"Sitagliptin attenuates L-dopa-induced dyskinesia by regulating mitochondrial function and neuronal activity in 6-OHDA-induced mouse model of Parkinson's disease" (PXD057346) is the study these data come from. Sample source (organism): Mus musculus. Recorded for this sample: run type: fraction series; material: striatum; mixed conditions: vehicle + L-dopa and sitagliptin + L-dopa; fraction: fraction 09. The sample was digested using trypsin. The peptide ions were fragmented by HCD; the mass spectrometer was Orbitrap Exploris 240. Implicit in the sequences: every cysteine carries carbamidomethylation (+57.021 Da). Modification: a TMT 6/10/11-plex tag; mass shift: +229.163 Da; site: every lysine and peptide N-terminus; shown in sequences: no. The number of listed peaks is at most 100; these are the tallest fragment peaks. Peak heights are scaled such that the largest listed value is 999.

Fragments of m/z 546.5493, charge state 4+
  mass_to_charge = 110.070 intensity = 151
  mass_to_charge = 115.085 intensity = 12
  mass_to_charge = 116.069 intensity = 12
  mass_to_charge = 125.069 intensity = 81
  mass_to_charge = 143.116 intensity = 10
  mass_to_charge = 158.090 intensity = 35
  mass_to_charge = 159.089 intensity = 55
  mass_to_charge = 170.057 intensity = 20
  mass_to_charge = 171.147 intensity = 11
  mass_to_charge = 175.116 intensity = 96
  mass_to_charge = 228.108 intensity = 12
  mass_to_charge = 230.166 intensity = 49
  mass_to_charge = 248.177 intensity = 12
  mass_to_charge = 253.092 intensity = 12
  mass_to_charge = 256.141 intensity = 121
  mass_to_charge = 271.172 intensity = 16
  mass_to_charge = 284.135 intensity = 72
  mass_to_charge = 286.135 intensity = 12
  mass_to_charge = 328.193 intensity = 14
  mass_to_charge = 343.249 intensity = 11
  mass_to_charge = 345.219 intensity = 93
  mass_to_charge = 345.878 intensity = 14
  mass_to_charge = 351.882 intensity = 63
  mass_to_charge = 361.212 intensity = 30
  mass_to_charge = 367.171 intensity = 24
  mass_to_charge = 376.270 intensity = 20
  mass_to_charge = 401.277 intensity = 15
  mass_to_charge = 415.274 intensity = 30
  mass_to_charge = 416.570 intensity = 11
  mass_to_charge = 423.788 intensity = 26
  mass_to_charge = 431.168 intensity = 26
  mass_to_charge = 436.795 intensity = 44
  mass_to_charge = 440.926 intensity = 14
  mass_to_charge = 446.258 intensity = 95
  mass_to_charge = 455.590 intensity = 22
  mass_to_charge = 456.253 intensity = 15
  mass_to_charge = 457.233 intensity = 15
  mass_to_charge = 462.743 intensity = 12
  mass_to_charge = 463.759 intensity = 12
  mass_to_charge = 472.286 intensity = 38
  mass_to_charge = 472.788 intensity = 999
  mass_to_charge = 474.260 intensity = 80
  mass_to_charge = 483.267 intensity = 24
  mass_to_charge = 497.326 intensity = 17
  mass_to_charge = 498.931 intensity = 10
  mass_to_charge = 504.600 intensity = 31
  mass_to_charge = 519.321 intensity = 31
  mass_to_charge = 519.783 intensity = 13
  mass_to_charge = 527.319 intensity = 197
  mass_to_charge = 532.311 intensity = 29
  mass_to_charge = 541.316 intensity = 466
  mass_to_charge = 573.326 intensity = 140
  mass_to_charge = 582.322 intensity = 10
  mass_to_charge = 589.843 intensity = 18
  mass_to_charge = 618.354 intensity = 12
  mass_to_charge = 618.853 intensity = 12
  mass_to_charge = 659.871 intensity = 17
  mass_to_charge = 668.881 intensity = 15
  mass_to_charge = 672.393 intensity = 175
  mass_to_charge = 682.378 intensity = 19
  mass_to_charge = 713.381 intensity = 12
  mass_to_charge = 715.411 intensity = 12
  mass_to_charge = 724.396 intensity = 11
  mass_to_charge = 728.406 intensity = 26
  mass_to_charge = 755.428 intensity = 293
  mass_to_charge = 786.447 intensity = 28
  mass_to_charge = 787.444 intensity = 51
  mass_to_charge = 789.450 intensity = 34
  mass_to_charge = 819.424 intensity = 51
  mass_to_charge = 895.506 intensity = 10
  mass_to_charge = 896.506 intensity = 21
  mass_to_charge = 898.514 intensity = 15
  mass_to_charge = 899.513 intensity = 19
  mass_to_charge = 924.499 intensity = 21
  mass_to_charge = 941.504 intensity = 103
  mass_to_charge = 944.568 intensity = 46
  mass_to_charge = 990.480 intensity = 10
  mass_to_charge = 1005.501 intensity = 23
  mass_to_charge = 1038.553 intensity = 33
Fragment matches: 175.12 y1 | 345.22 y3 | 474.26 y4 | 573.33 y5 | 672.39 y6 | 819.42 y7 | 1005.50 y8 | 343.25 b1 | 415.27 b3^2 | 944.57 b4 | 472.79 b4^2 | 541.32 b5^2 | 361.21 b5^3 | 589.84 b6^2 | 455.59 b7^3 | 504.60 b8^3 | 158.09 y1-17 | 271.17 y2-17 | 328.19 y3-17 | 456.25 y4-18 | 457.23 y4-17 | 755.43 y7-64 | 941.50 y8-64 | 1038.55 y9-64 | 532.31 b5-18^2 | 256.14 internal PW-28 | 284.14 internal PW | 286.14 internal VEG | 431.17 internal PWM[+15.9949] | 110.07 imm(H) | 159.09 imm(W) | 230.17 intact tag
Best hit: LKEDHPWM[+15.9949]VVEGIR
Probability correct: 0.99
Modified residues: oxidation on M8
Calculated monoisotopic mass: 2182.1974 Da
Error: -13.4 ppm
Share of listed intensity explained: 73%
Bond coverage: 11 of 13
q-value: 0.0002
From protein: Fibronectin type III and SPRY domain-containing protein 1 (Fsd1, Q7TPM6)
Measured neutral mass: 2182.168 Da
Order not shown by the fragments: K2-E3, G12-I13